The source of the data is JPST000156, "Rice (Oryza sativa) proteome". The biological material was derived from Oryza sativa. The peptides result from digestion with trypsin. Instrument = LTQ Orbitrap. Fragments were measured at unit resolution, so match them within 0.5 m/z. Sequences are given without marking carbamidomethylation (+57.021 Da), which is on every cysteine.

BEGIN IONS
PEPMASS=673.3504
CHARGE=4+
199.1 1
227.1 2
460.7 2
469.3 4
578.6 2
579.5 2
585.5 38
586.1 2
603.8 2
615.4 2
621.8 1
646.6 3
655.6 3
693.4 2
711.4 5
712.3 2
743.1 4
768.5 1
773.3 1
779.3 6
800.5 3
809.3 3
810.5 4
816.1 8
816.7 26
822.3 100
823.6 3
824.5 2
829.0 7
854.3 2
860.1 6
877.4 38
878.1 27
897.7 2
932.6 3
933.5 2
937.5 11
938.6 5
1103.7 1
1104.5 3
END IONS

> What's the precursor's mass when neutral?
From (m/z − 1.00728) × 4 we get 2689.372 Da.

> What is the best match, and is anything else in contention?
LIEKPIDQPGDESIEKPADEPIEK
Reliability: 0.99

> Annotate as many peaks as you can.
[(227.1, "b2+"), (585.5, "y16+++"), (603.8, "b11++"), (743.1, "y13++"), (779.3, "y21+++"), (800.5, "y14++"), (809.3, "b7+"), (822.3, "y22+++"), (829.0, "y15++"), (877.4, "y16++"), (932.6, "y17-H2O++"), (937.5, "b8+"), (938.6, "b8+ M+1"), (1104.5, "y20++")]

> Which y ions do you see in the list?
y13, y14, y15, y16, y20, y21 and y22.